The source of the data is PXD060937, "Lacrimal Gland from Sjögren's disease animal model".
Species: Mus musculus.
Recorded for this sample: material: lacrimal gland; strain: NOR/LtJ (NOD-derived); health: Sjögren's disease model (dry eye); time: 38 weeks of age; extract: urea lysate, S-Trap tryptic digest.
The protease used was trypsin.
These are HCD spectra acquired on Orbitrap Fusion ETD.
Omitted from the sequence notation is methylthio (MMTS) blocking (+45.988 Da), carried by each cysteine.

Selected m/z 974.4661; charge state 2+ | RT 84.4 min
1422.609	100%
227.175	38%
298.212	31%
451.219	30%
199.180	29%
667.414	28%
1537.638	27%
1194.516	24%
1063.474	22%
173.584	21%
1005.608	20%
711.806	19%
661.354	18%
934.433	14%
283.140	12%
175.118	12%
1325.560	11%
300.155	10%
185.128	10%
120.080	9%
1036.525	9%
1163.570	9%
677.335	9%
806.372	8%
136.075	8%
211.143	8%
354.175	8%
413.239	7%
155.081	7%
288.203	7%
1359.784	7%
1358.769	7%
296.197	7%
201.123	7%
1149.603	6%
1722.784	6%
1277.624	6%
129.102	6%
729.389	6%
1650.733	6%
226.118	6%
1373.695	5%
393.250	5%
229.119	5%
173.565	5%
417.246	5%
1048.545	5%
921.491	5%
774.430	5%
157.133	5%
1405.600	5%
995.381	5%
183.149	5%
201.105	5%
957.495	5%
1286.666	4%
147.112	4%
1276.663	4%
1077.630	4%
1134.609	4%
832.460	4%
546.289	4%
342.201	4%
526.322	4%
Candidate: LLALDPMMEQEMEEIR
Match confidence: very strong
Other contenders: none in contention
PTMs: none; Precursor error: +1.3 ppm; Bond coverage: 14 of 15; Source protein: Serine/threonine-protein kinase 4 (Stk4, Q9JI11); Residues: 448-463; Protein's organism: Mus musculus; Precursor neutral mass: 1946.918 Da
Ion assignments:
1422.609	100% y11
227.175	38% b2
298.212	31% b3
451.219	30% n/a
199.180	29% a2
667.414	28% n/a
1537.638	27% y12
1194.516	24% y9
1063.474	22% y8
173.584	21% n/a
1005.608	20% n/a
711.806	19% y11 2+
661.354	18% n/a
934.433	14% y7
283.140	12% n/a
175.118	12% y1
1325.560	11% y10
300.155	10% int. ALD
185.128	10% int. LA
120.080	9% n/a
1036.525	9% n/a
1163.570	9% n/a
677.335	9% y5
806.372	8% y6
136.075	8% n/a
211.143	8% n/a
354.175	8% n/a
413.239	7% int. LALD
155.081	7% n/a
288.203	7% y2
1359.784	7% n/a
1358.769	7% n/a
296.197	7% n/a
201.123	7% int. LD-CO
1149.603	6% n/a
1722.784	6% n/a
1277.624	6% n/a
129.102	6% n/a
729.389	6% n/a
1650.733	6% y13
226.118	6% n/a
1373.695	5% n/a
393.250	5% n/a
229.119	5% int. LD
173.565	5% n/a
417.246	5% y3
1048.545	5% n/a
921.491	5% n/a
774.430	5% n/a
157.133	5% int. LA-CO
1405.600	5% n/a
995.381	5% n/a
183.149	5% n/a
201.105	5% n/a
957.495	5% n/a
1286.666	4% n/a
147.112	4% n/a
1276.663	4% n/a
1077.630	4% n/a
1134.609	4% n/a
832.460	4% n/a
546.289	4% y4
342.201	4% n/a
526.322	4% b5